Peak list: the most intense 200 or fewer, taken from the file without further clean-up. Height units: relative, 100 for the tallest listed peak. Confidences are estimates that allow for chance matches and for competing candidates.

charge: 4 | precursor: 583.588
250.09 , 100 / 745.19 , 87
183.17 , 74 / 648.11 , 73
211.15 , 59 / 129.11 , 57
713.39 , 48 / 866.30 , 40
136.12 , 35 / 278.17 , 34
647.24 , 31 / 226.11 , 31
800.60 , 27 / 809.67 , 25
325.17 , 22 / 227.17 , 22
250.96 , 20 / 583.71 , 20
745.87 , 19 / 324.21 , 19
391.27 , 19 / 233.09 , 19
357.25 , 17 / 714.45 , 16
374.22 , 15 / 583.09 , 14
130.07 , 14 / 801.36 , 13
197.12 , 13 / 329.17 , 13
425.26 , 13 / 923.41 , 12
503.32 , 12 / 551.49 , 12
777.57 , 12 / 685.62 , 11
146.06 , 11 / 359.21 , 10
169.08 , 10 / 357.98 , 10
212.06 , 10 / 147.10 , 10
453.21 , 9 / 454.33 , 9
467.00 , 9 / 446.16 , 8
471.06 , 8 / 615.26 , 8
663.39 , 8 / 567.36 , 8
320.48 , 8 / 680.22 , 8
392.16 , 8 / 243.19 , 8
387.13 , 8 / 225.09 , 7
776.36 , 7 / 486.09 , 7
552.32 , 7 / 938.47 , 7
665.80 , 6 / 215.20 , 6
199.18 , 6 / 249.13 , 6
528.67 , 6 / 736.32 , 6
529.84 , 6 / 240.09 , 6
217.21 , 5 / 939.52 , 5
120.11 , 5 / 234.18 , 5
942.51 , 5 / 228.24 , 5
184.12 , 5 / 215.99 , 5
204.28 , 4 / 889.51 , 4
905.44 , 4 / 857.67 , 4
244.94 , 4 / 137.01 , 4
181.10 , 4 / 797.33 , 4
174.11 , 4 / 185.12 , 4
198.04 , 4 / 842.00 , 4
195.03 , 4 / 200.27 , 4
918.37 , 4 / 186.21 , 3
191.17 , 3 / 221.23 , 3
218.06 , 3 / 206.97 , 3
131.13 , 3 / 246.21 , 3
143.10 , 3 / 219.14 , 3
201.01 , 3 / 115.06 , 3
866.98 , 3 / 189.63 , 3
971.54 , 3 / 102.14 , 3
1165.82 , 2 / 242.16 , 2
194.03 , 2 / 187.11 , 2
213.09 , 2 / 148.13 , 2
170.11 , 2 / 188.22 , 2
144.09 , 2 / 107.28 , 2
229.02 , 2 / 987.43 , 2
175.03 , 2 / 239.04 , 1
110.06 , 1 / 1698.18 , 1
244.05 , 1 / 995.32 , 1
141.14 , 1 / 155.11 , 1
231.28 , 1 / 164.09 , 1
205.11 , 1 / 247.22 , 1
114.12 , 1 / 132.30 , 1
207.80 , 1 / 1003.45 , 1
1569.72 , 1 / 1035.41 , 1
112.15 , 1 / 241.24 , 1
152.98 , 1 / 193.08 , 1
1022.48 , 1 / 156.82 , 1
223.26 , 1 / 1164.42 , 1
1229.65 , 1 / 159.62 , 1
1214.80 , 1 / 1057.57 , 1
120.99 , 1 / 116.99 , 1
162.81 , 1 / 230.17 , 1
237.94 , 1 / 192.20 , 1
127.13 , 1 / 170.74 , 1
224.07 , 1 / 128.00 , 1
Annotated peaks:
mz,ion
503.32,y4
713.39,y6
357.25,y6++
938.47,y8
647.24,y11++
745.19,y13++
809.67,y14++
866.30,y15++
648.11,y17+++
685.62,y18+++
278.17,b2
391.27,b3
745.87,b13++
129.11,y1-H2O
800.60,y14-H2O++
374.22,b3-NH3
923.41,b8-NH3
250.09,a2
471.06,b8++ or b4-NH3
136.12,Y immonium
Proposed peptides:
1) NYLPLLEPVKPEPKPLVQEK [99%]
Calculated monoisotopic mass: 2330.3250 Da
Matched intensity: 45%
Cleavages seen: 10 of 19
Precursor neutral mass: 2330.323 Da

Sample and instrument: Protease: trypsin. Instrument: Orbitrap Fusion Lumos. Fragment tolerance: 0.5 m/z.